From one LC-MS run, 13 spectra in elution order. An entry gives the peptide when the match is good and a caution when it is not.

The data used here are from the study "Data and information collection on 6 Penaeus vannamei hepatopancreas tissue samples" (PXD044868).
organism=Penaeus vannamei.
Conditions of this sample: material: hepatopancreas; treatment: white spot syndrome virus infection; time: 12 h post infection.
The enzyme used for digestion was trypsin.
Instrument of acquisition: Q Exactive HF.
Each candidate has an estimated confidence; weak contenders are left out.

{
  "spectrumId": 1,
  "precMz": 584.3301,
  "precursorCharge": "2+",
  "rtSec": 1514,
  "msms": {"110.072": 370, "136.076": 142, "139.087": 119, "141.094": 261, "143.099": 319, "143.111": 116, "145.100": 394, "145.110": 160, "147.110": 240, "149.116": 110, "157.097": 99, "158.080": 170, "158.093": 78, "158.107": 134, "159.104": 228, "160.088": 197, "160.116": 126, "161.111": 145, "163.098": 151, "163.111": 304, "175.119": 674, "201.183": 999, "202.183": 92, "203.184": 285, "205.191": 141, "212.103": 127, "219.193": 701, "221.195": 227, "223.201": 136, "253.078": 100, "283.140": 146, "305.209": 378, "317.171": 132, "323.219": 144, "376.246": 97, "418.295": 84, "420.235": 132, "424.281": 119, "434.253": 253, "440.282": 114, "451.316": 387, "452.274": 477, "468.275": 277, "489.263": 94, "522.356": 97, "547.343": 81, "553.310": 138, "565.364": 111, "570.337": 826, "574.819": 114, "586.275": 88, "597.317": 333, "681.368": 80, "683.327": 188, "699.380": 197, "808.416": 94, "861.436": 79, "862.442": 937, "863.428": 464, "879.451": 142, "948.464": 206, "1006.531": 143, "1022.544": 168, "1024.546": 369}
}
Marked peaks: {"y1 +R": 175.119, "y5": 570.337, "y6 +E": 699.380, "b1 +[iTRAQ8plex]-Y": 468.275, "b2 +E": 597.317, "b4 +PN": 808.416, "b5 +A": 879.451, "y1-NH3": 158.093, "y5-NH3": 553.310, "y6-H2O": 681.368, "b5-H2O": 861.436, "a1": 440.282, "prec-H2O²⁺": 574.819, "PNA internal": 283.140, "Imm-Y": 136.076, "b5-H2O 13C": 862.442}
Top candidate: [iTRAQ8plex]-YEPNAIR with an M+1 precursor 0.98

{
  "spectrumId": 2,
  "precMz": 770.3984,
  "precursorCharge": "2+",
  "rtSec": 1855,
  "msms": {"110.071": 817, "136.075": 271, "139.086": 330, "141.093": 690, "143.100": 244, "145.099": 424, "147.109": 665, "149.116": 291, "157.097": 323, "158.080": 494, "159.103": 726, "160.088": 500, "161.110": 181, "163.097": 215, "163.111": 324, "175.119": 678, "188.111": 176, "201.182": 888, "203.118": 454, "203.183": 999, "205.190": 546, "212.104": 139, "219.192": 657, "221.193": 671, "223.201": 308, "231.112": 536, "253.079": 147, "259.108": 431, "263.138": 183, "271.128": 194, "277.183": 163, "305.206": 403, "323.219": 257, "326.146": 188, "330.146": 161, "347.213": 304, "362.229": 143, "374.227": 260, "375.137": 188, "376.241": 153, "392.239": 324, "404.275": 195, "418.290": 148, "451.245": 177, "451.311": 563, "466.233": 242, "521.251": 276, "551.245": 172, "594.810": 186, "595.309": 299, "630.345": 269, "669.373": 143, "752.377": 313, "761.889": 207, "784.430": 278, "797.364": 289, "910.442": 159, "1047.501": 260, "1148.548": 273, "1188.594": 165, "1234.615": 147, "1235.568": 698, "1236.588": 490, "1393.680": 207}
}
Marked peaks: {"y1 +R": 175.119, "y5": 521.251, "y7 +FE": 797.364, "y8 +I": 910.442, "y9 +H": 1047.501, "y10 +T": 1148.548, "b1 +[iTRAQ8plex]-S": 392.239, "b3 +TH": 630.345, "prec-NH3²⁺": 761.889, "Imm-H": 110.071}
Top candidate: [iTRAQ8plex]-STHIFEGAMSR 0.85

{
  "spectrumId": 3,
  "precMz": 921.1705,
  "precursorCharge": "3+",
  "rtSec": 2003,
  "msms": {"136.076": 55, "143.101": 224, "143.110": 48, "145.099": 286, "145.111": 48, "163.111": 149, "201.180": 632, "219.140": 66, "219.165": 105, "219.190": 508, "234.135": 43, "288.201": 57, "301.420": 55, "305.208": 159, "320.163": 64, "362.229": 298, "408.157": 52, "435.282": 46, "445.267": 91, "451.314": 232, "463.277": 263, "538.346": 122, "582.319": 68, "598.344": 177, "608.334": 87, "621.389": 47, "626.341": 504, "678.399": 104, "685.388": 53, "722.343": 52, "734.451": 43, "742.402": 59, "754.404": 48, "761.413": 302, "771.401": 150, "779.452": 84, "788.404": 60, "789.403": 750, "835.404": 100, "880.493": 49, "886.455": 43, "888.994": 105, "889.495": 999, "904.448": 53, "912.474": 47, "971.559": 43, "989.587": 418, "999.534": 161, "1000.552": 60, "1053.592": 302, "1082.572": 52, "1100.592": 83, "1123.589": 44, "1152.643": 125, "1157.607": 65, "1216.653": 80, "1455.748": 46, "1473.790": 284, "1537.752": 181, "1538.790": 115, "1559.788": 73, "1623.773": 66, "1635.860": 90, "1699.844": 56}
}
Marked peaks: {"y1 +K[iTRAQ8plex]": 451.314, "y10²⁺": 880.493, "b1 +[iTRAQ8plex]-G": 362.229, "b2 +T": 463.277, "b3 +Y": 626.341, "b4 +Y": 789.403, "b5 +P": 886.455, "b6 +L": 999.534, "b7 +T": 1100.592, "b8 +G": 1157.607, "b11²⁺ +M[Oxidation]SK[iTRAQ8plex]": 912.474, "b2-H2O": 445.267, "b3-H2O": 608.334, "b4-H2O": 771.401, "b7-H2O": 1082.572, "a2": 435.282, "a3": 598.344, "a4": 761.413, "Imm-Y": 136.076, "whole tag": 305.208}
Top candidate: [iTRAQ8plex]-GTYYPLTGM[Oxidation]SK[iTRAQ8plex]EVQQK[iTRAQ8plex] with an M+3 precursor 0.60; alternatively [iTRAQ8plex]-GTYYPLTGM[Oxidation]SK[iTRAQ8plex]EVQQ[Deamidated]K[iTRAQ8plex] with an M+2 precursor 0.15; alternatively [iTRAQ8plex]-GTYYPLTGM[Oxidation]SK[iTRAQ8plex]EVQ[Deamidated]QK[iTRAQ8plex] with an M+2 precursor 0.15
A deamidated peptide is hard to tell from a heavier isotope of the unmodified one.

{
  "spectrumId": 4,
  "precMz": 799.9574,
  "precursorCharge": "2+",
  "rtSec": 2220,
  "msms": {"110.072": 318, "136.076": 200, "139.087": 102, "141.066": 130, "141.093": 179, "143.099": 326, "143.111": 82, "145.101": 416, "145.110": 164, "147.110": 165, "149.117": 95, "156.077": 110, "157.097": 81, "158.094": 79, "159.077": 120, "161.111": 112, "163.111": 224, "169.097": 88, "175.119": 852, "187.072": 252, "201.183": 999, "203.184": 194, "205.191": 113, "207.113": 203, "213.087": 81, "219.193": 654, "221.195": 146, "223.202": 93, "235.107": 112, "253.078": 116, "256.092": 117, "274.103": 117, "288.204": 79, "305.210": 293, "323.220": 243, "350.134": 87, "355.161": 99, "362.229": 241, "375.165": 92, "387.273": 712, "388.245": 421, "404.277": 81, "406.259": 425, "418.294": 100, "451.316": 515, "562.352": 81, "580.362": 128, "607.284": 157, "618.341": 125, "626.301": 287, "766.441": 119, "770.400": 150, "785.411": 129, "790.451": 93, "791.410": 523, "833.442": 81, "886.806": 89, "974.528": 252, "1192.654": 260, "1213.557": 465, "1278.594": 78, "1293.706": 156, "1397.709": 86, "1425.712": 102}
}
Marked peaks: {"y1 +K[iTRAQ8plex]": 451.316, "y2 +E": 580.362, "y3 +W": 766.441, "y7": 1192.654, "b1 +[iTRAQ8plex]-T": 406.259, "b3 +PD": 618.341, "y2-H2O": 562.352, "prec-H2O²⁺": 790.451}
Top candidate: [iTRAQ8plex]-TPDLTWEK[iTRAQ8plex] with an M+1 precursor 0.65

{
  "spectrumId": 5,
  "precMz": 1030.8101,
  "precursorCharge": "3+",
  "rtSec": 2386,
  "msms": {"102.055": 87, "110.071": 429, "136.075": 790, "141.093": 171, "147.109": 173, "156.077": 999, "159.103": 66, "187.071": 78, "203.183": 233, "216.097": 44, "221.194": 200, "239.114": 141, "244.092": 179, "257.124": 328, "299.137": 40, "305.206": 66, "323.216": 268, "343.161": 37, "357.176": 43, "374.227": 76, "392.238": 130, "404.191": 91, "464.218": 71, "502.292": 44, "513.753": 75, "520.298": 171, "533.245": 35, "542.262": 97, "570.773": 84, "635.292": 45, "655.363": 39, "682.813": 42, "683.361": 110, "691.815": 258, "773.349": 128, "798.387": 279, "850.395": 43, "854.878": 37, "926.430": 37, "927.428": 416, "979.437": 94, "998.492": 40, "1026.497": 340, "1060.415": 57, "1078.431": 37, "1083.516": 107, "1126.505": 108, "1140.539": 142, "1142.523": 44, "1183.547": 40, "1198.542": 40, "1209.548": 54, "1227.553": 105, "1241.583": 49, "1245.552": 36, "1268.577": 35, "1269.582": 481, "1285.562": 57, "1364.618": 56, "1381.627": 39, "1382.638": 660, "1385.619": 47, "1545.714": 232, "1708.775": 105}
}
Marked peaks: {"y3 +NDR": 404.191, "y9": 927.428, "y9²⁺": 464.218, "y11 +RD": 1198.542, "y12 +S": 1285.562, "y13 +P": 1382.638, "y13²⁺": 691.815, "b13": 1708.775, "y12-NH3": 1268.577, "y13-H2O": 1364.618, "y13-H2O²⁺": 682.813, "prec²⁺": 1545.714}
Top candidate: [iTRAQ8plex]-TAQAN[Deamidated]QQRMSGDN[Deamidated]PSRDPSPGGQNDR 0.15; alternatively [iTRAQ8plex]-TAQANQQ[Deamidated]RMSGDN[Deamidated]PSRDPSPGGQNDR 0.10; alternatively [iTRAQ8plex]-TAQANQ[Deamidated]QRMSGDN[Deamidated]PSRDPSPGGQNDR 0.10; alternatively [iTRAQ8plex]-TAQ[Deamidated]ANQQRMSGDN[Deamidated]PSRDPSPGGQNDR 0.05
The peaks do not settle the modification site.

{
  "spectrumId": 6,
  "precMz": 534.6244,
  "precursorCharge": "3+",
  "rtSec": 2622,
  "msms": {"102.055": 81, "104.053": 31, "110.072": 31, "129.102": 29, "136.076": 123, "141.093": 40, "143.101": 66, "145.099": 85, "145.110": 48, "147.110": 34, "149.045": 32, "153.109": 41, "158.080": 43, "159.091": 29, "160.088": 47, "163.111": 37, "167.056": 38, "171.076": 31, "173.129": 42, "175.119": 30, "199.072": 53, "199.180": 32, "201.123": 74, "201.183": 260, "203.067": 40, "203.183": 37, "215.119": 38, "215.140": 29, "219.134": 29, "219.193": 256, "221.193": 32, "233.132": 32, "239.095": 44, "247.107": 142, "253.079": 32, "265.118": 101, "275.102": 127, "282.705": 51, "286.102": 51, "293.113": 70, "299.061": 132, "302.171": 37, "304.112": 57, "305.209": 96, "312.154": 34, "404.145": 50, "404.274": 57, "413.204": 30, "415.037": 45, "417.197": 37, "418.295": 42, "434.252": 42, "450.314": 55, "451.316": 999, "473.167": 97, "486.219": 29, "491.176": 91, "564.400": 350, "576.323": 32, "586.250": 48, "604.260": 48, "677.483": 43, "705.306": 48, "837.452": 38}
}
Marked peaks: {"y1 +K[iTRAQ8plex]": 451.316, "y2 +L": 564.400, "y2²⁺": 282.705, "y3 +L": 677.483, "b2 +EY": 293.113, "b2-H2O": 275.102, "b3-H2O": 404.145, "b4-H2O": 491.176, "b5-H2O": 604.260, "b6-H2O": 705.306, "a1": 102.055, "a2": 265.118, "SL-CO internal": 173.129, "SL internal": 201.123, "SD internal": 203.067, "LT internal": 215.140, "TSD-H2O internal": 286.102, "SLT internal": 302.171, "TSD internal": 304.112, "LTSD internal": 417.197, "Imm-Y": 136.076, "whole tag": 305.209}
Top candidate: EYESLTSDLLK[iTRAQ8plex] 0.65

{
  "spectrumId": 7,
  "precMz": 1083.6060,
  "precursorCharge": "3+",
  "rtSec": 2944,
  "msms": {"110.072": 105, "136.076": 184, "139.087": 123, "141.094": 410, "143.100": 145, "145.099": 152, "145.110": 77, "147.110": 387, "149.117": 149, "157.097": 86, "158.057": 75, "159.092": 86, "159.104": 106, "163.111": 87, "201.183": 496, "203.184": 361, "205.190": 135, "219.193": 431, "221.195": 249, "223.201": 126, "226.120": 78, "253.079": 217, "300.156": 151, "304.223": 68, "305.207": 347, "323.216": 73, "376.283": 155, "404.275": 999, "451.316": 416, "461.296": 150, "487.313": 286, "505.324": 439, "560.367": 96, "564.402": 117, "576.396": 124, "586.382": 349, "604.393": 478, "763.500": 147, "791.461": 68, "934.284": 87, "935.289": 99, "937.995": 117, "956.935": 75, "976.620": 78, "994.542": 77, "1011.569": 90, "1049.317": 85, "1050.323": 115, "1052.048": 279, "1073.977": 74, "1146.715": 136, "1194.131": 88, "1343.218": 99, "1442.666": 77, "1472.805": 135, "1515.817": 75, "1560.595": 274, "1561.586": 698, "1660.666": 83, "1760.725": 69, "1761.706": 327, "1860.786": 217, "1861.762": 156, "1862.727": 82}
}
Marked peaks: {"y1 +K[iTRAQ8plex]": 451.316, "y2 +I": 564.402, "y4 +AQ": 763.500, "y6 +NV": 976.620, "y8 +GL": 1146.715, "b13": 1442.666, "b14²⁺ +K[iTRAQ8plex]": 937.995, "b15²⁺ +L": 994.542, "b16²⁺ +D": 1052.048, "b19²⁺ +GLN": 1194.131, "b22²⁺ +VAQ": 1343.218}
Top candidate: TDDNVVAREEEAIK[iTRAQ8plex]LDGLNVAQIK[iTRAQ8plex] 0.90

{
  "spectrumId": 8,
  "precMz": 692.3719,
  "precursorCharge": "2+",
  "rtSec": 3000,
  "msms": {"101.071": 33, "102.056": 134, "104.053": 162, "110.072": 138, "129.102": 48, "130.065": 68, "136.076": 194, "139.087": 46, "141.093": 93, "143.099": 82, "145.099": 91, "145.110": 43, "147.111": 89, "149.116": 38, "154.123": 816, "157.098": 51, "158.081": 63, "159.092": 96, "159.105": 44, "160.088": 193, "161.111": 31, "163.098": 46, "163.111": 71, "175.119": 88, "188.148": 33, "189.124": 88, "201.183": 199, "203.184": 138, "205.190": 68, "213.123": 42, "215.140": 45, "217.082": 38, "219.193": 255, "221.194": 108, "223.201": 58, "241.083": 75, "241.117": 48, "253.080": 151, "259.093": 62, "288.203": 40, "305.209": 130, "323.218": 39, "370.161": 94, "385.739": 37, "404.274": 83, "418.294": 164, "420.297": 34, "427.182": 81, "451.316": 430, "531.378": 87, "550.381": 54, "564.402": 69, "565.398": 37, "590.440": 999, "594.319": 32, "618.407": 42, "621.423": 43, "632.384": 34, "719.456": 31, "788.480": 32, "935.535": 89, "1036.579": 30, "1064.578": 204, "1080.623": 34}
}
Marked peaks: {"y2 +AV": 189.124, "b1 +[iTRAQ8plex]-L": 418.294, "b2 +L": 531.378, "b3 +S": 618.407, "b4 +T": 719.456, "b6 +SE": 935.535, "b7 +E": 1064.578, "b5-H2O": 788.480, "a7": 1036.579, "Imm-E": 102.056, "Imm-M": 104.053, "whole tag": 305.209}
Top candidate: [iTRAQ8plex]-LLSTSEEMAV 0.90

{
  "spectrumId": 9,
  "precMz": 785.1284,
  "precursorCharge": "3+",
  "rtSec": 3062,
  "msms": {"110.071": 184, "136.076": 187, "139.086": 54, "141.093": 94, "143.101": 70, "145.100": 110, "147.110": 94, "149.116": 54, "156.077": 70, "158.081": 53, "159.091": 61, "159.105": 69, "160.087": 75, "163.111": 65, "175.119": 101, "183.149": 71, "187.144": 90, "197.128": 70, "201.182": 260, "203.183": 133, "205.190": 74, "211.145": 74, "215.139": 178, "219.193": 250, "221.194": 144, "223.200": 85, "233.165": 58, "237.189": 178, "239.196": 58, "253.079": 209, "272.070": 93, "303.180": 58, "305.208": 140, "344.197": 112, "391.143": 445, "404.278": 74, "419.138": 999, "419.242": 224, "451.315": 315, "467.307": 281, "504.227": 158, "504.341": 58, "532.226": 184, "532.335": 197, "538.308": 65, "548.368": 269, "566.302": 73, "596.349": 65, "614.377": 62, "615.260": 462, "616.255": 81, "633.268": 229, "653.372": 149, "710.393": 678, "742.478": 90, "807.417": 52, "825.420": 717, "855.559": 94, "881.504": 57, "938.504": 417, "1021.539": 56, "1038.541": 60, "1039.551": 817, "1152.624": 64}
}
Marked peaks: {"y1 +K[iTRAQ8plex]": 451.315, "y2 +P": 548.368, "y5 +DAF": 881.504, "b2 +[iTRAQ8plex]-NI": 532.335, "b4 +PI": 742.478, "b5 +L": 855.559, "a2": 504.341, "Imm-H": 110.071}
Top candidate: [iTRAQ8plex]-NIPILPVLGNHDAFPK[iTRAQ8plex] 0.55

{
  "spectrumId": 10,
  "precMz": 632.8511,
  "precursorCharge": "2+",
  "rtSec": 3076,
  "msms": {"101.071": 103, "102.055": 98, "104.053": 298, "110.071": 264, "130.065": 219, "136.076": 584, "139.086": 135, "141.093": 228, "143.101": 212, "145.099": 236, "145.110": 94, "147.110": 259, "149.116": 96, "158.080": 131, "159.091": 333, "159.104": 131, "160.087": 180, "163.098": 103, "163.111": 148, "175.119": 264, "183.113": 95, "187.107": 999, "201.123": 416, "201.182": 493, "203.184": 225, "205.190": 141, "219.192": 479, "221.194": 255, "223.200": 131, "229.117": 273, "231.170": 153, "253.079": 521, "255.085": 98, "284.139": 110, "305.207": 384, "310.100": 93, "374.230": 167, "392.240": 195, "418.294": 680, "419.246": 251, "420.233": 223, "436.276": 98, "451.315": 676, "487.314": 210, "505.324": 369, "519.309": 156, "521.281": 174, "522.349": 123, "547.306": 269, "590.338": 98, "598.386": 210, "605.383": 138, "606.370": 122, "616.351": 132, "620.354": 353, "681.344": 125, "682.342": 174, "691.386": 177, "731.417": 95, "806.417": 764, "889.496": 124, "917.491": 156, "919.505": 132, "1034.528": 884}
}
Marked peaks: {"y2 +IV": 231.170, "b1 +[iTRAQ8plex]-L": 418.294, "b2 +S": 505.324, "b3 +D": 620.354, "b4 +A": 691.386, "b5 +D": 806.417, "b6 +L": 919.505, "b7 +D": 1034.528, "b2-H2O": 487.314}
Top candidate: [iTRAQ8plex]-LSDADLDIV 0.99

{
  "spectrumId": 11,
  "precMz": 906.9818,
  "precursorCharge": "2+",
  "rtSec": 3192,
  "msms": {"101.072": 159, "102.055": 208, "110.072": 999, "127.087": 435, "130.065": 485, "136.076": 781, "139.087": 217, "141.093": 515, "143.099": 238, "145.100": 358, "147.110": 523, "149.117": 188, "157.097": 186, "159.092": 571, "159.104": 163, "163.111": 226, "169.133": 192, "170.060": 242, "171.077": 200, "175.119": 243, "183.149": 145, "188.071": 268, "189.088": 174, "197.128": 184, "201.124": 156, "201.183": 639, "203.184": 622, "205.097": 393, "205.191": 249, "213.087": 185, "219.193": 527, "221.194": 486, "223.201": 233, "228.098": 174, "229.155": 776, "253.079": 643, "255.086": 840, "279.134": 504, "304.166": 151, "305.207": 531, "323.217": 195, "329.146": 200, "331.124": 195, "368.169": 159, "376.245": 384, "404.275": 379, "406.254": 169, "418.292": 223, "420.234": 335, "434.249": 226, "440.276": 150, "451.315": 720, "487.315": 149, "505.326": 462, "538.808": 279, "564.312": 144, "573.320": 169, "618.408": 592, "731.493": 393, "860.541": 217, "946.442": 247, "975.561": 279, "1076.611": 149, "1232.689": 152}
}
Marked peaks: {"y1 +W": 205.097, "y2 +V": 304.166, "b1 +[iTRAQ8plex]-T": 406.254, "b2 +V": 505.326, "b3 +I": 618.408, "b4 +L": 731.493, "b5 +E": 860.541, "b6 +D": 975.561, "b7 +T": 1076.611, "b2-H2O": 487.315, "Imm-E": 102.055, "Imm-W": 159.092}
Top candidate: [iTRAQ8plex]-TVILEDTSTSASVW 0.99

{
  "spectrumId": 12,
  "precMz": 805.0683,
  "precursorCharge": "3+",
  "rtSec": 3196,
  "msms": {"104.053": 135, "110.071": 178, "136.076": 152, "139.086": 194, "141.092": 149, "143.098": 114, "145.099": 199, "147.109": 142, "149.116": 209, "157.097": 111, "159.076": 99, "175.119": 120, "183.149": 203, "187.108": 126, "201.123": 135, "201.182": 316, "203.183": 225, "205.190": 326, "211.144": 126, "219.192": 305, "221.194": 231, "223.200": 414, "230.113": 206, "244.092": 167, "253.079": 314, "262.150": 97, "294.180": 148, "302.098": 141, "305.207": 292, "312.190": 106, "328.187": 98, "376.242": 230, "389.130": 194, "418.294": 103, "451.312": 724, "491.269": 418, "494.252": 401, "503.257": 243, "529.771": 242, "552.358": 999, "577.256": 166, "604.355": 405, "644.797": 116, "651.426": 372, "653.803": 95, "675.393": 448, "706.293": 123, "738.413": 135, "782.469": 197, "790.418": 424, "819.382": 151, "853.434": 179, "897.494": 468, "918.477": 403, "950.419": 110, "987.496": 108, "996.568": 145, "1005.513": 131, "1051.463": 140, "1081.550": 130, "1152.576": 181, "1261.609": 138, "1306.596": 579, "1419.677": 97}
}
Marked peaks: {"y1 +R": 175.119, "y2 +S": 262.150, "y5 +GEE": 577.256, "y6 +E": 706.293, "y7 +I": 819.382, "y8 +M": 950.419, "y9 +T": 1051.463, "y11 +PL": 1261.609, "b5": 738.413, "b6 +N[Deamidated]": 853.434, "b8 +VE": 1081.550, "b9 +A": 1152.576, "Imm-M": 104.053}
Top candidate: [iTRAQ8plex]-FGGTAN[Deamidated]VEAPLTMIEGEESR 0.90

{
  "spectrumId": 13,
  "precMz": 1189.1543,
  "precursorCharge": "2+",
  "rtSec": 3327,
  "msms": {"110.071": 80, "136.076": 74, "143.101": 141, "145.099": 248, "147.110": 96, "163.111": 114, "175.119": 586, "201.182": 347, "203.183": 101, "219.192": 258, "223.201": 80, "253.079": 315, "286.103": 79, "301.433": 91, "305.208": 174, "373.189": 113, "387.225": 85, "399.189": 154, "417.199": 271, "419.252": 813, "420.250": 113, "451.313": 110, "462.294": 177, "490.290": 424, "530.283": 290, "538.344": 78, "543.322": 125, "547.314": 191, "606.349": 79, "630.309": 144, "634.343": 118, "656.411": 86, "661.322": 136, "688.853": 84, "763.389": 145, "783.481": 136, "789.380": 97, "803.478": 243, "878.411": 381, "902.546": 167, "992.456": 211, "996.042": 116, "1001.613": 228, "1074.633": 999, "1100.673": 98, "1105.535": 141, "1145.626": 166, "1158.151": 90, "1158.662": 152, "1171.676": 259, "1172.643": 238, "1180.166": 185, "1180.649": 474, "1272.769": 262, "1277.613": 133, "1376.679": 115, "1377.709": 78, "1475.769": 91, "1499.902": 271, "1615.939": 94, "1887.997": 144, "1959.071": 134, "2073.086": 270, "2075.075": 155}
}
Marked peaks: {"y4": 387.225, "y5 +R": 543.322, "y6 +L": 656.411, "y7 +F": 803.478, "y8 +V": 902.546, "y9 +V": 1001.613, "y10 +V": 1100.673, "y12 +TA": 1272.769, "y14 +NI": 1499.902, "y18": 1887.997, "y19 +A": 1959.071, "b1 +[iTRAQ8plex]-N": 419.252, "b2 +A": 490.290, "b3 +G": 547.314, "b4 +S": 634.343, "b5 +E": 763.389, "b6 +D": 878.411, "b7 +N": 992.456, "b8 +I": 1105.535, "b10 +TA": 1277.613, "b11 +V": 1376.679, "b12 +V": 1475.769, "b16²⁺": 996.042, "b3-NH3": 530.283, "a2": 462.294, "a4": 606.349, "prec-H2O²⁺": 1180.166, "prec-NH3²⁺": 1180.649}
Top candidate: [iTRAQ8plex]-NAGSEDNITAVVVFLRPVAT 0.99